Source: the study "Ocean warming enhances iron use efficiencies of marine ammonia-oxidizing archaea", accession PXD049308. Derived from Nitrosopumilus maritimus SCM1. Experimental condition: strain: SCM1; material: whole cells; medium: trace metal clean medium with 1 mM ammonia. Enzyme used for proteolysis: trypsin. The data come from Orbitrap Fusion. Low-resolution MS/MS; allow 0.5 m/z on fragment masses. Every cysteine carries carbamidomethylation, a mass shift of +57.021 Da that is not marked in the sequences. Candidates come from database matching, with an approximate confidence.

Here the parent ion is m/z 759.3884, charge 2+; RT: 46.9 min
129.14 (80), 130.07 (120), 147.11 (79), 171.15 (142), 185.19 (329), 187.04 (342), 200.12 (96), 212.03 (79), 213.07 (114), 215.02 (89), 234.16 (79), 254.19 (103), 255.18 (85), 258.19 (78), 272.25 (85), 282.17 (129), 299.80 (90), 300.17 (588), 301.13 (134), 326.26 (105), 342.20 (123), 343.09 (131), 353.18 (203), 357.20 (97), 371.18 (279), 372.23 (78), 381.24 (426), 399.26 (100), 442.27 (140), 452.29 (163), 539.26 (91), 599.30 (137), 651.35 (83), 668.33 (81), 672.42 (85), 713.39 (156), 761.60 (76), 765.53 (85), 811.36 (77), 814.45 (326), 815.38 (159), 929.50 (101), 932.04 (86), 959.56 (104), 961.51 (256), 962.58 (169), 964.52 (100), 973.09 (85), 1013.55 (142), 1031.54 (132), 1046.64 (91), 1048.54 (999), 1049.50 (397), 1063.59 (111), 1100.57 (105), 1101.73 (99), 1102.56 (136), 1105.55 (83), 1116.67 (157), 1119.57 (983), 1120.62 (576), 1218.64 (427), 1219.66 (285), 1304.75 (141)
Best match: EGIVASFTNFAFSK
Conf.: very high
Elemental formula: C71H104N16O21
Precursor error: +4.0 ppm
Intensity explained: 66%
Cleavages seen: 11 of 13
Protein: Formyl transferase domain protein (Nmar_0223, A9A2Z1)
Residues whose order the peaks leave open: E1-G2, F10-A11
Assignments: y1 at 147.11; y2 at 234.16; y3 at 381.24; y5 at 599.30; y6 at 713.39; y7 at 814.45; y8 at 961.51; y9 at 1048.54; y10 at 1119.57; y11 at 1218.64; b2 at 187.04; b3 at 300.17; b4 at 399.26; y1-H2O at 129.14; y1-NH3 at 130.07; y9-NH3 at 1031.54; y10-NH3 at 1102.56; b3-H2O at 282.17; b6-H2O at 539.26; a3 at 272.25; a4 at 371.18; a5 at 442.27; y4 or b5-H2O at 452.29; y7 isotope at 815.38; y8 isotope at 962.58; y9 isotope at 1049.50; y10 isotope at 1120.62; y11 isotope at 1219.66